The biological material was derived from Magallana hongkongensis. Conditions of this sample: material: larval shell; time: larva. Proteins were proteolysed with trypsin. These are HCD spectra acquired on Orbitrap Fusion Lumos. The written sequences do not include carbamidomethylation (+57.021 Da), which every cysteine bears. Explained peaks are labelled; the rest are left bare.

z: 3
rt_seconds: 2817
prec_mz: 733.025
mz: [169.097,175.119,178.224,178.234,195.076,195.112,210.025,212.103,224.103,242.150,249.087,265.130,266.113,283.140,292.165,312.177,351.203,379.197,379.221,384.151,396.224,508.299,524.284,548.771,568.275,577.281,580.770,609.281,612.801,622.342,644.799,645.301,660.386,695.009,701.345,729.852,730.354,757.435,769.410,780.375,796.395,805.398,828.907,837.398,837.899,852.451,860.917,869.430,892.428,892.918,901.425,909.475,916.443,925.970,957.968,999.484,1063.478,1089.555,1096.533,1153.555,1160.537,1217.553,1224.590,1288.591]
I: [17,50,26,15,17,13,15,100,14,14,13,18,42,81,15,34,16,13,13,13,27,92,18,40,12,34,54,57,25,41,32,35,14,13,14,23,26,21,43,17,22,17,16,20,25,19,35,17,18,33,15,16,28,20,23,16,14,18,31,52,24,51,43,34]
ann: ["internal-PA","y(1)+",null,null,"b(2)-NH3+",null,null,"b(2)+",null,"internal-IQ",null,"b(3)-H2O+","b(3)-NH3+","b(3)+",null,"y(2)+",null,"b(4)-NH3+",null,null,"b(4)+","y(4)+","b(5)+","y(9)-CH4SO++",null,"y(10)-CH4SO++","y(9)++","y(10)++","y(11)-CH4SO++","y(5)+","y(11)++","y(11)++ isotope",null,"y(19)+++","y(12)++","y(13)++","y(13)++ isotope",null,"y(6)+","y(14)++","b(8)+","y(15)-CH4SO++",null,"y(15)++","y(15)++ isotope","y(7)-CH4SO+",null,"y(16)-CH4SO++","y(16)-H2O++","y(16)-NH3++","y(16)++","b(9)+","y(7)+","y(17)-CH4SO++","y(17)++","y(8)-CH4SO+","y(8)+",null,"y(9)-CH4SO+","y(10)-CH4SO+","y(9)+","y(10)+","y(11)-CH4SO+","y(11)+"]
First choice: NPAIQNTGIAGPM[Oxidation]M[Oxidation]FNPVHR (99%)
Modifications: oxidation on M13 and oxidation on M14
Monoisotopic mass: 2196.0568 Da
Bonds covered: 18 of 19
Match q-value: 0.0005
Observed mass: 2196.053 Da